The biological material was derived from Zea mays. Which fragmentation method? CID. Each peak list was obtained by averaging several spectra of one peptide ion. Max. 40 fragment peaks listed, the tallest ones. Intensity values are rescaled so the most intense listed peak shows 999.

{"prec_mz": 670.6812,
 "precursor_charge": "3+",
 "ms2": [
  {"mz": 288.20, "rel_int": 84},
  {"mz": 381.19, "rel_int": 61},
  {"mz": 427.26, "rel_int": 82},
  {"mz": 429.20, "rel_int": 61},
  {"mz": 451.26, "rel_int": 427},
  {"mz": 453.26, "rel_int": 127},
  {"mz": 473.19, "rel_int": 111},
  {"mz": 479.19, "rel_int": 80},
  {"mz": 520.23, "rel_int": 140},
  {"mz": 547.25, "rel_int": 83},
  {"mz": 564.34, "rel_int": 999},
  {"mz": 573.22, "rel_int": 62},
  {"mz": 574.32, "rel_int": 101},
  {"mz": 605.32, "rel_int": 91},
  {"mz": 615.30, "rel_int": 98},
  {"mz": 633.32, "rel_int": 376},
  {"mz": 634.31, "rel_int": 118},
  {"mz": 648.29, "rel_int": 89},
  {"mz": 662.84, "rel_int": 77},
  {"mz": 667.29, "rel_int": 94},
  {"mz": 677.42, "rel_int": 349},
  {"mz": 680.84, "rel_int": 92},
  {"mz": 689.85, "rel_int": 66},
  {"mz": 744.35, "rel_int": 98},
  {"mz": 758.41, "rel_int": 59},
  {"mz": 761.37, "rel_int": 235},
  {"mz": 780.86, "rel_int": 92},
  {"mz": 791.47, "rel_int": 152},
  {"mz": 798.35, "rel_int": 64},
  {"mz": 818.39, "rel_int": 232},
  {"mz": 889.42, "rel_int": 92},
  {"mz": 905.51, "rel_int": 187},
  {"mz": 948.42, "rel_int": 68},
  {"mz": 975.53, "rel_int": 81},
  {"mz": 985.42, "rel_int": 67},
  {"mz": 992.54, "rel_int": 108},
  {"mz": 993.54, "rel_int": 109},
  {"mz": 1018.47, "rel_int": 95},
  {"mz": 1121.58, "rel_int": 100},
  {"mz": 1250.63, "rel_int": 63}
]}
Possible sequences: {"LTDFGVQGAESNNILYLR": "99%"}
Modifications: none
Calculated mass: 2009.0218 Da
Bonds covered: 11 of 17
Residues whose order the peaks leave open: L1-V6, L17-R18
Fragment annotation: 288.20 [y2+] | 429.20 [internal-SNNI] | 451.26 [y3+] | 453.26 [y7++] | 564.34 [y4+] | 605.32 [a6+] | 615.30 [b6-H2O+] | 633.32 [b6+] | 634.31 [b6+ 13C] | 677.42 [y5+] | 680.84 [y12-NH3++] | 744.35 [b7-NH3+] | 761.37 [b7+] | 791.47 [y6+] | 818.39 [b8+] | 889.42 [b9+] | 905.51 [y7+] | 992.54 [y8+] | 993.54 [y8+ 13C] | 1018.47 [b10+] | 1121.58 [y9+]